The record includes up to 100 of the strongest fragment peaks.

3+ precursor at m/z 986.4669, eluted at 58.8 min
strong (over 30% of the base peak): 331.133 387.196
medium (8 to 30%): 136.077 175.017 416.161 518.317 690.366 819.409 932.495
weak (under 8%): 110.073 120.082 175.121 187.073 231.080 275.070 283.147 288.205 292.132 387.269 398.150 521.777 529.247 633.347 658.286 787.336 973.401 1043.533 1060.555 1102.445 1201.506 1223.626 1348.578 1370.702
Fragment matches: 175.121 (y(1)), 288.205 (y(2)), 518.317 (y(4)), 633.347 (y(5)), 690.366 (y(6)), 819.409 (y(7)), 932.495 (y(8)), 1060.555 (y(9)), 1223.626 (y(10)), 1370.702 (y(11)), 1043.533 (b(8)), 521.777 (y(9)-H2O++), 416.161 (DYH internal), 529.247 (DYHI internal), 110.073 (immonium H), 120.082 (immonium F), 136.077 (immonium Y)
First choice: TRKDYHIEEGEEVFYQLEGDMVLR picked at isotope +1
P(correct): 90%
Molecular formula: C130H198N34O43S
Calculated monoisotopic mass: 2955.4073 Da
Bonds covered: 11 of 23
Species: Homo sapiens
Residues the ladder does not order: T1-E8, E9-V13, M21-V22

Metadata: The sample was sourced from Homo sapiens. Fragmentation was carried out by HCD.